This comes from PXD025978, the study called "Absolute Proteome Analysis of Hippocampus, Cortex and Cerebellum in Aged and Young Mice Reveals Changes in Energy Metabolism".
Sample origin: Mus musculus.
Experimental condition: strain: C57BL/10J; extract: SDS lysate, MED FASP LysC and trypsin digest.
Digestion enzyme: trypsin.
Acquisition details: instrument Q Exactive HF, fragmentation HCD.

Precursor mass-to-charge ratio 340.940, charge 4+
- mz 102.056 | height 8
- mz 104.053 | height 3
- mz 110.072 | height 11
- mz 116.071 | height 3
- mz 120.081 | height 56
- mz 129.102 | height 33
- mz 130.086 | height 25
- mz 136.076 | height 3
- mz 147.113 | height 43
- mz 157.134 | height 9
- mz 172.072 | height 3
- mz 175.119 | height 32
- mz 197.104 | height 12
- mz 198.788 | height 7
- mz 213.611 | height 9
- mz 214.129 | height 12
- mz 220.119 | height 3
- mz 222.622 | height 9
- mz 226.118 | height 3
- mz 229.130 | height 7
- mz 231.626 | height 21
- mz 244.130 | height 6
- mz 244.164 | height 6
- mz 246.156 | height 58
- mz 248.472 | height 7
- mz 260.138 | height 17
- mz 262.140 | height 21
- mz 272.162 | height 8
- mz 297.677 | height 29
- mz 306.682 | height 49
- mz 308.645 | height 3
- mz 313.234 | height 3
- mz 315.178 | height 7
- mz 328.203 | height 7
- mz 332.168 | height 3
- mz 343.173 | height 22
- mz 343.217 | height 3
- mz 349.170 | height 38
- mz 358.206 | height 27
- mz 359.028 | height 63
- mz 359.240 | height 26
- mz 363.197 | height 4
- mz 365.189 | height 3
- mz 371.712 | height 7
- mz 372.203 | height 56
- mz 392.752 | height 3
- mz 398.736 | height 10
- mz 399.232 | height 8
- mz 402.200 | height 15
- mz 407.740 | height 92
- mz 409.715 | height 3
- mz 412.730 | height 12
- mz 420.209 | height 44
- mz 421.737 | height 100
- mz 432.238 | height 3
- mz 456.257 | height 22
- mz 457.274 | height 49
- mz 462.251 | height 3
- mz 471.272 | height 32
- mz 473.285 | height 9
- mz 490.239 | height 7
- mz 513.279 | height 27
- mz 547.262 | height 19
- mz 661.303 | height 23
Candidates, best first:
1. ERLGRMVVASDK (99%)
Calculated mass: 1359.7293 Da | Bond coverage: 9 of 11 | Protein: Monofunctional C1-tetrahydrofolate synthase, mitochondrial (Mthfd1l, Q3V3R1) | Residues: 626-637 | Species: Mus musculus | Observed mass: 1359.731 Da
Explained peaks: 102.056: a1, 104.053: imm. M, 129.102: y1-H2O, 130.086: y1-NH3, 147.113: y1, 214.129: GR internal, 220.119: b4-NH3 2+, 244.130: y2-H2O, 248.472: b6 3+, 262.140: y2, 297.677: b5-H2O 2+, 306.682: b5 2+, 349.170: y3, 363.197: b6-H2O 2+, 372.203: b6 2+, 399.232: b3, 402.200: y4-H2O, 412.730: b7-H2O 2+, 420.209: y4, 421.737: b7 2+, 456.257: b4, 471.272: b8 2+